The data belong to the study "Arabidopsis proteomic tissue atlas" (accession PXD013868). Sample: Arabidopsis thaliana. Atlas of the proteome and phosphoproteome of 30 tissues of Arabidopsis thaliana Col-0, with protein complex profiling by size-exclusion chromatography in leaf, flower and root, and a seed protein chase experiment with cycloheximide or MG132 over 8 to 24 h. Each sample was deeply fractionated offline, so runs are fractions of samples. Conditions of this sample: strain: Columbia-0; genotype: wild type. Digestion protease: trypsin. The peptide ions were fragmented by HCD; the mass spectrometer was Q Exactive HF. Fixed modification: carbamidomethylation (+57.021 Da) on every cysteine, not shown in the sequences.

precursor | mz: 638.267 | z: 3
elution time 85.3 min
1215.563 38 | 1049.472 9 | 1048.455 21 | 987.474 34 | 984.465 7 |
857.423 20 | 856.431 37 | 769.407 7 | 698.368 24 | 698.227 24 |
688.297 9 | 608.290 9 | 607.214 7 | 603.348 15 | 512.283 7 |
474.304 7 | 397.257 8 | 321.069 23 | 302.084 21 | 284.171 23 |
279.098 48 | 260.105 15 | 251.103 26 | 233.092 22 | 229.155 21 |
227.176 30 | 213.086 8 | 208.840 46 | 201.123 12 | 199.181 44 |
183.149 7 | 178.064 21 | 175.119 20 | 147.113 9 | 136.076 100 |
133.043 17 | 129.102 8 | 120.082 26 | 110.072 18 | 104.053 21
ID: YDVCCPMMSAWDLHK - 99%
PTMs: only the fixed ones; Chemical formula: C82H121N21O24S4; Intensity explained: 58%; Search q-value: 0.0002; Neutral mass: 1911.779 Da; Order not fixed by the main ion series: Y1-D2, V3-C4, P6-M7
What each peak is: [(147.113, "y1"), (284.171, "y2"), (397.257, "y3"), (512.283, "y4"), (698.368, "y5"), (769.407, "y6"), (856.431, "y7"), (987.474, "y8"), (1215.563, "y10"), (608.290, "y10++"), (688.297, "y11++"), (279.098, "b2"), (698.227, "b5"), (129.102, "y1-H2O"), (251.103, "a2"), (260.105, "VC internal"), (321.069, "CC internal"), (104.053, "imm. M"), (110.072, "imm. H"), (133.043, "imm. C(cam)"), (136.076, "imm. Y")]